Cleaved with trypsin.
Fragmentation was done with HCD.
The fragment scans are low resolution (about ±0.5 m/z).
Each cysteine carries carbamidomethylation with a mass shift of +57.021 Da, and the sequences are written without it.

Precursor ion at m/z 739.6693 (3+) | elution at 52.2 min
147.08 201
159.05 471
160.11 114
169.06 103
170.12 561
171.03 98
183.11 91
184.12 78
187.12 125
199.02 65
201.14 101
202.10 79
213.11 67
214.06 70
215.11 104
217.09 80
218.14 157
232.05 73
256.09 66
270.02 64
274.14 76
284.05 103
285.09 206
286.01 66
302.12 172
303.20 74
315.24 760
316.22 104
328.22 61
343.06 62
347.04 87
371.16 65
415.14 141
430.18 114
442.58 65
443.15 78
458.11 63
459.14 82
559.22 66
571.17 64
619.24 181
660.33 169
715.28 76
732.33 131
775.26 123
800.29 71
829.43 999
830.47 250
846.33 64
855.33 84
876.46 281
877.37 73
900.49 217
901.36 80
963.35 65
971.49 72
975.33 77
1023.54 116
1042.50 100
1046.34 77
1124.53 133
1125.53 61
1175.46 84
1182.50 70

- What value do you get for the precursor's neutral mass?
  2215.986 Da, where the mass equals 3 times (m/z − 1.00728).

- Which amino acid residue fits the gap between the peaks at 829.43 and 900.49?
  The gap is 71.06, which matches alanine (A), residue mass 71.04.

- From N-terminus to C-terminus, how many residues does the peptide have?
  Residue count: 20.

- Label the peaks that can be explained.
  459.14 y4, 619.24 y5 +C, 732.33 y6 +L, 829.43 y7 +P, 900.49 y8 +A, 971.49 y9 +A, 1042.50 y10 +A, 215.11 b2 +VD, 328.22 b3 +I, 571.17 b5 +NE, 846.33 b7 +CD, 975.33 b8 +E, 1046.34 b9 +A, 1175.46 b10 +E, 715.28 y6-NH3, 187.12 a2, 830.47 y7+i, 901.36 y8+i

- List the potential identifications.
  - VDINECDEAEAAAPLCVNAR (0.99)

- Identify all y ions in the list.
  y4, y5, y6, y7, y8, y9 and y10.

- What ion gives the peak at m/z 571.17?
  Assignment for m/z 571.17: b5, i.e. the first 5 residues (VDINE), charge 1+.